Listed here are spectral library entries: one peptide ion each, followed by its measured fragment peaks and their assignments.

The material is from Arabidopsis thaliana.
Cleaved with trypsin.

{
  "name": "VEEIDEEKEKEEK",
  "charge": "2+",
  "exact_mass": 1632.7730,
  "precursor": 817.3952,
  "peaks": [[147.113,2.33,"y1"],[175.120,2.48],[197.129,1.09],[201.124,12.78,"a2"],[210.010,1.15],[215.140,2.77,"int EI-CO"],[226.912,1.02],[229.119,20.91,"b2"],[240.135,2.82],[243.135,1.03,"int EI"],[258.145,6.93,"y2-H2O"],[259.093,2.82,"int EE"],[276.156,7.69,"y2"],[316.619,1.09],[329.191,1.16],[340.152,1.45,"b3-H2O"],[347.472,1.19],[358.162,24.66,"b3"],[387.187,6.74,"y3-H2O"],[405.199,2.58,"y3"],[406.254,1.51],[415.176,1.44],[419.245,1.62],[471.248,1.97,"b4"],[525.266,1.64],[533.295,5.75,"y4"],[536.964,1.33],[575.343,22.00],[586.270,2.12,"b5"],[631.256,1.78],[638.814,6.89,"y10^2"],[644.323,2.96,"y5-H2O"],[654.393,13.17],[662.341,9.19,"y5"],[685.318,1.49],[696.333,18.90],[703.336,15.00,"y11^2"],[726.343,2.48],[744.342,2.91,"b12^2"],[767.857,12.62,"y12^2"],[790.426,7.26,"y6"],[793.470,2.01],[799.354,3.31],[801.445,2.33],[810.496,100.00],[822.398,8.83],[825.408,2.80],[832.411,10.78],[919.474,3.36,"y7"],[936.411,5.19],[977.437,2.26],[1048.510,8.61,"y8"],[1163.544,31.23,"y9"],[1229.606,3.31,"b10"],[1276.617,11.24,"y10"],[1358.636,7.09,"b11"],[1405.662,12.88,"y11"],[1487.667,4.12,"b12"]]
}
Chance of being right: 99%

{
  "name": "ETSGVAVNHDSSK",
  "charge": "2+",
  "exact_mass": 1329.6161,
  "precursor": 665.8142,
  "peaks": [[140.071,15.24],[143.118,2.22],[145.707,2.29],[153.129,1.98],[158.082,3.42],[159.102,2.12],[165.431,2.08],[175.119,6.82],[182.895,2.21],[185.092,13.63],[195.077,3.09],[201.098,22.39],[203.103,8.13,"a2"],[213.086,5.94,"b2-H2O"],[229.130,16.57],[231.098,7.14,"b2"],[234.144,3.83,"y2"],[244.131,3.96,"int SGV"],[254.119,3.14],[264.105,9.54],[282.108,7.50],[300.117,4.18,"b3-H2O"],[304.216,4.36],[307.742,2.62],[321.177,6.46,"y3"],[330.157,4.04],[339.133,24.86],[345.169,7.31],[350.731,3.13],[357.140,18.12,"b4-H2O"],[374.141,3.76],[375.151,6.41,"b4"],[389.157,4.33],[390.164,6.66],[428.212,20.35],[436.202,14.94,"y4"],[447.186,22.42],[448.197,9.78],[456.208,18.35,"b5-H2O"],[466.202,3.66,"int VNHD"],[513.247,5.75],[550.766,14.23,"y11^2"],[573.262,21.06,"y5"],[601.300,17.61,"y12^2"],[604.250,26.10],[631.271,42.43],[649.281,58.77],[656.809,14.99,"precursor-H2O^2"],[687.305,45.12,"y6"],[786.373,40.59,"y7"],[839.390,5.02],[857.412,100.00,"y8"],[877.645,5.77],[956.471,7.43,"y9"],[1013.506,5.31,"y10"],[1100.531,36.35,"y11"]]
}
Chance of being right: 99%

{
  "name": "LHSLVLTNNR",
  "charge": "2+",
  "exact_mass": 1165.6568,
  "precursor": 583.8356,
  "peaks": [[147.112,2.03],[166.061,14.21],[175.119,3.95,"y1"],[178.133,6.17],[190.133,1.86],[197.118,1.75],[201.122,2.92,"int SL"],[215.138,4.03,"int LT"],[223.154,11.71,"a2"],[225.097,7.18,"int HS"],[234.123,14.95],[242.149,1.00],[251.149,48.14,"b2"],[272.134,1.53,"y2-NH3"],[289.161,1.70,"y2"],[290.160,2.68],[302.160,2.47],[320.170,7.97,"b3-H2O"],[338.180,13.37,"b3"],[386.174,1.00,"y3-NH3"],[403.201,1.69,"y3"],[433.254,3.09,"b4-H2O"],[437.247,1.65,"int HSLV"],[451.264,1.90,"b4"],[487.224,2.10,"y4-NH3"],[504.251,6.70,"y4"],[518.286,11.87,"y9-H2O^2"],[527.292,17.40,"y9^2"],[546.284,1.86],[550.333,3.38,"b5"],[560.276,1.20],[566.318,5.07],[574.829,9.95,"precursor-H2O^2"],[600.311,1.70,"y5-NH3"],[617.335,21.02,"y5"],[716.402,20.98,"y6"],[730.441,2.17],[743.326,1.16],[829.487,29.35,"y7"],[838.387,1.04],[872.506,1.08],[898.504,10.39,"y8-H2O"],[916.516,100.00,"y8"],[926.508,3.56]]
}
Chance of being right: 99%

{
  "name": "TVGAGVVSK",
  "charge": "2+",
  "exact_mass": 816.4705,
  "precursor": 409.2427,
  "peaks": [[147.112,6.48,"y1"],[155.117,1.95],[157.096,1.37,"int VG"],[173.128,100.00,"a2"],[175.118,4.43],[186.087,5.92,"int GAG"],[197.128,3.15],[201.123,13.04,"b2"],[215.138,1.39],[216.133,1.19,"y2-H2O"],[228.132,1.23,"int VGA"],[231.113,4.88],[234.144,16.72,"y2"],[235.118,3.93],[240.132,1.85,"b3-H2O"],[244.165,1.25],[249.122,1.26],[257.161,13.50],[258.143,3.17,"b3"],[285.154,18.90,"int VGAG"],[304.162,1.30],[333.212,17.16,"y3"],[339.200,1.25],[344.192,1.43],[356.229,9.55],[368.292,1.05],[372.187,3.68],[384.223,7.33],[415.192,1.07],[432.218,2.03],[443.256,1.46],[446.273,1.16],[453.242,1.31],[471.253,1.13],[489.302,5.73,"y5"],[529.268,1.66],[547.289,1.27],[557.816,1.83],[560.339,4.15,"y6"],[564.735,1.04],[599.345,1.99,"y7-H2O"],[617.359,93.46,"y7"],[716.427,3.76,"y8"],[729.288,1.10],[774.903,1.14]]
}
Chance of being right: 99%

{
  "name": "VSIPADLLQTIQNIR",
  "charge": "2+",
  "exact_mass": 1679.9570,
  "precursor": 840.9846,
  "peaks": [[141.101,4.50],[159.111,2.76,"a2"],[169.096,6.79,"b2-H2O"],[173.127,1.04,"int SI-CO"],[175.118,5.18,"y1"],[187.106,5.77,"b2"],[201.121,1.85,"int SI"],[212.138,1.23],[229.117,1.59,"int DL"],[242.148,1.02,"int LQ"],[282.179,7.45,"b3-H2O"],[284.123,32.13,"int PAD"],[288.201,2.94,"y2"],[300.154,2.07,"int ADL"],[342.202,1.91,"int DLL"],[355.197,1.44],[369.211,12.10,"int SIPA"],[385.215,1.03,"y3-NH3"],[397.209,25.24,"int IPAD"],[402.244,7.07,"y3"],[466.224,2.78],[482.295,6.79],[496.270,1.27],[510.290,14.01,"int PADLL"],[513.276,1.67,"y4-NH3"],[527.316,1.51],[530.302,16.16,"y4"],[565.293,1.94,"b6-H2O"],[579.312,3.40],[583.306,1.33,"b6"],[638.349,6.68,"int PADLLQ"],[643.386,13.57,"y5"],[678.383,2.38,"b7-H2O"],[682.878,8.95,"y12-NH3^2"],[691.389,48.66,"y12^2"],[696.389,1.11,"b7"],[721.384,2.71],[726.413,1.76],[744.432,33.79,"y6"],[747.929,8.06,"y13^2"],[834.464,2.18],[854.475,2.57,"y7-H2O"],[855.466,6.02,"y7-NH3"],[872.490,59.03,"y7"],[956.551,2.65],[968.549,3.04,"y8-NH3"],[985.573,45.31,"y8"],[1084.601,3.61],[1098.657,22.17,"y9"],[1197.676,3.15],[1213.685,26.56,"y10"],[1284.720,18.48,"y11"],[1364.747,3.22,"y12-NH3"],[1381.772,100.00,"y12"]]
}
Chance of being right: 99%

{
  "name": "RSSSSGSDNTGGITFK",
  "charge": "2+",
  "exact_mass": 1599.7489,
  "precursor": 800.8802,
  "peaks": [[147.112,32.28,"y1"],[175.118,4.35],[221.127,14.27,"int TF-CO"],[244.161,5.08],[249.121,2.70,"int TF"],[254.148,3.05,"int GIT-H2O"],[272.160,3.07,"int GIT"],[276.169,7.77,"y2-H2O"],[294.180,55.81,"y2"],[331.198,14.75],[395.227,64.21,"y3"],[481.198,4.28,"b10-H2O^2"],[490.204,10.74,"b10^2"],[505.232,5.11,"b5"],[508.314,3.33,"y4"],[509.713,10.53,"b11-H2O^2"],[518.714,3.21,"b11^2"],[525.220,2.84],[538.217,17.61,"b12-H2O^2"],[547.224,8.92,"b12^2"],[565.332,8.30,"y5"],[589.764,3.12],[595.341,10.89],[602.346,3.11],[604.270,3.84],[622.354,12.19,"y6"],[629.399,4.37],[636.778,3.22],[645.286,19.15,"b14-H2O^2"],[649.288,3.56,"b7"],[654.289,24.49,"b14^2"],[666.308,4.46],[701.223,5.15],[713.008,2.84],[719.225,8.20],[737.237,4.28],[747.289,3.80,"b8-NH3"],[752.354,3.27],[755.251,4.08],[764.313,54.79,"b8"],[773.260,11.15],[783.256,20.36],[791.869,74.61,"precursor-H2O^2"],[837.445,18.05,"y8"],[861.312,2.87],[878.358,22.74,"b9"],[945.427,3.56],[951.406,10.32,"a10"],[954.511,3.23],[979.400,16.28,"b10"],[1036.424,17.08,"b11"],[1057.401,3.30],[1065.455,4.43,"a12"],[1076.415,7.99,"b12-NH3"],[1093.446,100.00,"b12"],[1178.535,73.14,"a13"],[1206.526,66.21,"b13"],[1263.557,19.18],[1279.575,18.33,"a14"],[1289.563,26.64,"b14-H2O"],[1307.570,57.52,"b14"],[1426.662,26.61],[1454.650,33.86,"b15"],[1472.649,15.26]]
}
Chance of being right: 99%